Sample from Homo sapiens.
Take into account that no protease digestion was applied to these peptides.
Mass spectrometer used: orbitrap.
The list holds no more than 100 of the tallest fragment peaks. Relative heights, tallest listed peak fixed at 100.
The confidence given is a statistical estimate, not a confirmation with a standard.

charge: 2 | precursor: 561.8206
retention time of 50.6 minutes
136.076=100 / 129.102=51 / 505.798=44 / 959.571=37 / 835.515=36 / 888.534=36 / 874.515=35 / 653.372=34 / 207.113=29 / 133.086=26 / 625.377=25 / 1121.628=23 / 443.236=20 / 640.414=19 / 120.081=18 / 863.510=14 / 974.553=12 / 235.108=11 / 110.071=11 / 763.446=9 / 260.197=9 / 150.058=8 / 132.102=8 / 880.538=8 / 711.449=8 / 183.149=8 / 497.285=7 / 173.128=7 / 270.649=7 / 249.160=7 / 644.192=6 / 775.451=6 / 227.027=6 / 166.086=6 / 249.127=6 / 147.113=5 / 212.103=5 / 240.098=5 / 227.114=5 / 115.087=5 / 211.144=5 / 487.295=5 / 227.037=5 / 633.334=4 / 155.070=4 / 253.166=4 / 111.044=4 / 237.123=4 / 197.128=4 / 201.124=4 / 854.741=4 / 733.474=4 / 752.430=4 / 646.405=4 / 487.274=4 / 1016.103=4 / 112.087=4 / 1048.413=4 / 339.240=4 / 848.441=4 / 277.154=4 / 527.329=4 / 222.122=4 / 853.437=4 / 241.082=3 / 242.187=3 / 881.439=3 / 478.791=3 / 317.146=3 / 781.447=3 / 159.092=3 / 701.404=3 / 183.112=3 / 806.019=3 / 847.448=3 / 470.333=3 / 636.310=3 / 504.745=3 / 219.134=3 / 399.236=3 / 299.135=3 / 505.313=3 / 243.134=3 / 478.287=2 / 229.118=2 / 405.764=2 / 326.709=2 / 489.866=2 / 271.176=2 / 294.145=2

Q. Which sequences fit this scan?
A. YALERLKVM
ID confidence: secure
Other contenders: n/a

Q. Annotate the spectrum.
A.
immonium R-NH3 112.087
immonium Y 136.076
y(1) 150.058
a(2) 207.113
b(2) 235.108
y(2) 249.127
internal LER 399.236
b(8)-H2O²⁺ 478.287
b(8)²⁺ 487.295
internal ERLK 527.329
b(5) 633.334
y(5) 646.405
y(6) 775.451
b(7) 874.515
y(7) 888.534
y(8) 959.571

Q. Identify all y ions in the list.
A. y1, y2, y5, y6, y7 and y8.

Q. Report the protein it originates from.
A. Speckle-type POZ protein-like (SPOPL, Q6IQ16), residues 280 to 288 (shared; other genes: 1).